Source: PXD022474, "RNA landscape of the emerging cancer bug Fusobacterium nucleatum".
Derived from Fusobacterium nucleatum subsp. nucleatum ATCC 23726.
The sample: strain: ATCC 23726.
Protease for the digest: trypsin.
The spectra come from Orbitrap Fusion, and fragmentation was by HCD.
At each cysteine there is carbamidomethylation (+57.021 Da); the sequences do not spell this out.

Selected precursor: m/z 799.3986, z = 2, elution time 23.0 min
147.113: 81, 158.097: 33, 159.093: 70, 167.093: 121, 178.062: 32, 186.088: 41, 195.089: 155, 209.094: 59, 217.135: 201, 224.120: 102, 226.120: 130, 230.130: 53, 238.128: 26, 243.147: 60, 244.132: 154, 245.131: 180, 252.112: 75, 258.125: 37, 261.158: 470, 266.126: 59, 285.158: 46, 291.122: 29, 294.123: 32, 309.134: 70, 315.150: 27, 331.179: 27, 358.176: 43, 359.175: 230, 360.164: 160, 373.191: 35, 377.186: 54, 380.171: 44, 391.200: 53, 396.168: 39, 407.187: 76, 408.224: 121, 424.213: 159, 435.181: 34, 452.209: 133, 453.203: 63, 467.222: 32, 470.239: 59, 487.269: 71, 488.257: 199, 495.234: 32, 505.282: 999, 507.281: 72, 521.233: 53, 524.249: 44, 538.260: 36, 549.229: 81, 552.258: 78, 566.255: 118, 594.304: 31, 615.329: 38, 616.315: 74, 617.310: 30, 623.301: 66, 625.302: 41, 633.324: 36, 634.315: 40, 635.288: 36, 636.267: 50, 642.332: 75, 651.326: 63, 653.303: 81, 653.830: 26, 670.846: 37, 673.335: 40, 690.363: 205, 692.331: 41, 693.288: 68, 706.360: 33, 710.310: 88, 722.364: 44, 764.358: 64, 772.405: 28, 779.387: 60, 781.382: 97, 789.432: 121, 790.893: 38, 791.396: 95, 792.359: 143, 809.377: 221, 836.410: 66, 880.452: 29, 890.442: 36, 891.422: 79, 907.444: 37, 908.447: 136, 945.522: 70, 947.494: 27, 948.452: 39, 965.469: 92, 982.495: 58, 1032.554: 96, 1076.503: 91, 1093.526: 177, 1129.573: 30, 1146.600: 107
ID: WAGHNSGVVGQPFNK (0.99)
Mods: none | Elemental formula: C72H104N22O20 | Calculated monoisotopic mass: 1596.7797 Da | Precursor error: +1.8 ppm | Intensity explained: 77% | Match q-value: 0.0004 | Source protein: Major outer membrane protein (HMPREF0397_1003, D5RCR8) | Position in protein: 200-214 | Protein's organism: Fusobacterium nucleatum
Peaks accounted for: 147.113: y1, 261.158: y2, 408.224: y3, 505.282: y4, 690.363: y6, 789.432: y7, 945.522: y9, 1032.554: y10, 1146.600: y11, 642.332: y12++, 670.846: y13++, 706.360: y14++, 258.125: b2, 315.150: b3, 452.209: b4, 566.255: b5, 710.310: b7, 809.377: b8, 908.447: b9, 965.469: b10, 1093.526: b11, 243.147: y2-H2O, 244.132: y2-NH3, 391.200: y3-NH3, 487.269: y4-H2O, 488.257: y4-NH3, 616.315: y5-NH3, 673.335: y6-NH3, 772.405: y7-NH3, 1129.573: y11-NH3, 633.324: y12-H2O++, 549.229: b5-NH3, 636.267: b6-NH3, 693.288: b7-NH3, 792.359: b8-NH3, 890.442: b9-H2O, 891.422: b9-NH3, 948.452: b10-NH3, 1076.503: b11-NH3, 538.260: b11-H2O++, 230.130: a2, 424.213: a4, 781.382: a8, 880.452: a9, 790.893: p-NH3++, 167.093: internal GH-CO, 186.088: internal GQ, 195.089: internal GH, 217.135: internal PF-CO, 226.120: internal QP, 245.131: internal PF, 252.112: internal HN, 266.126: internal AGH, 285.158: internal VGQ, 309.134: internal GHN, 358.176: internal NSGV, 359.175: internal PFN, 373.191: internal QPF, 380.171: internal AGHN, 396.168: internal GHNS, 159.093: Imm-W